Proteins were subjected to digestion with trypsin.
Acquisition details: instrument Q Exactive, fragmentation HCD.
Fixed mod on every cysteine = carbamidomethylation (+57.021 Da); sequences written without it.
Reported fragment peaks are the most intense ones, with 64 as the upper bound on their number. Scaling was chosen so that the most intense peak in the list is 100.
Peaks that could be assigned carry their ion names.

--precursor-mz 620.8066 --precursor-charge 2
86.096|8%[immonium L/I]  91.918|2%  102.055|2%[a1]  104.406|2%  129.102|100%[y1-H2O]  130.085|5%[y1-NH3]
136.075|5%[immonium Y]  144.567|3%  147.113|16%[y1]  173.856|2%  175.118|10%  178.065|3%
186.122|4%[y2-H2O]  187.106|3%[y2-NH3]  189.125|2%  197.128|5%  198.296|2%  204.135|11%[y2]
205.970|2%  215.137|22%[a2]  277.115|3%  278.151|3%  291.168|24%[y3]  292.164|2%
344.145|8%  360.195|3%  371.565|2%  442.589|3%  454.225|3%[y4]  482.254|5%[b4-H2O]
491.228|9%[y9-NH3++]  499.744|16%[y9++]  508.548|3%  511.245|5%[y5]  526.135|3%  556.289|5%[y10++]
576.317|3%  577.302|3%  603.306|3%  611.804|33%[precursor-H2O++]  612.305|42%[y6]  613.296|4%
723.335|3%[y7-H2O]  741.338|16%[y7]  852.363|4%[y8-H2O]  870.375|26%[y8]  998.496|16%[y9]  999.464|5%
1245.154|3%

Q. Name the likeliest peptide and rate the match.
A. ELKEETGYSGK
Confidence in the match: almost certain, 99%

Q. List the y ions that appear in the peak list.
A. y1, y2, y3, y4, y5, y6, y7, y8, y9 and y10.

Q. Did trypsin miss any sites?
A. Missed cleavages: 1; C-terminal to K3.

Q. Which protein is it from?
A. ADP-ribose pyrophosphatase (YSA1, Q01976), residues 131 to 141.